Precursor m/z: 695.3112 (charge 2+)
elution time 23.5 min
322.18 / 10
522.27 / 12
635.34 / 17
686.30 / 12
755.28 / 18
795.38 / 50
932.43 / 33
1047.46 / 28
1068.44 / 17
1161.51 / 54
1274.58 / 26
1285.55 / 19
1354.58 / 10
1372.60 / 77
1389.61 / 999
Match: DLNDHC(cam)LAEFR (99%)
Formula: C58H88N18O20S; Calculated monoisotopic mass: 1388.6143 Da; Mass error: -4.6 ppm; Share of listed intensity explained: 92%; Bonds covered: 8 of 10; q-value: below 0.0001; Precursor neutral mass: 1388.608 Da; Order taken from the database: A8-E9, F10-R11
Peaks accounted for: {"322.18": "y2", "522.27": "y4", "635.34": "y5", "686.30": "parent-H2O²⁺", "755.28": "b6", "795.38": "y6", "932.43": "y7", "1047.46": "y8", "1068.44": "b9", "1161.51": "y9", "1274.58": "y10", "1389.61": "parent"}

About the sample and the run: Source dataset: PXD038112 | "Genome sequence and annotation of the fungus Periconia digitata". The sample comes from Periconia digitata. Conditions of this sample: strain: Y3 (CNCM I-4278); material: mycelium. The sample was digested using trypsin. Spectra from timsTOF Pro.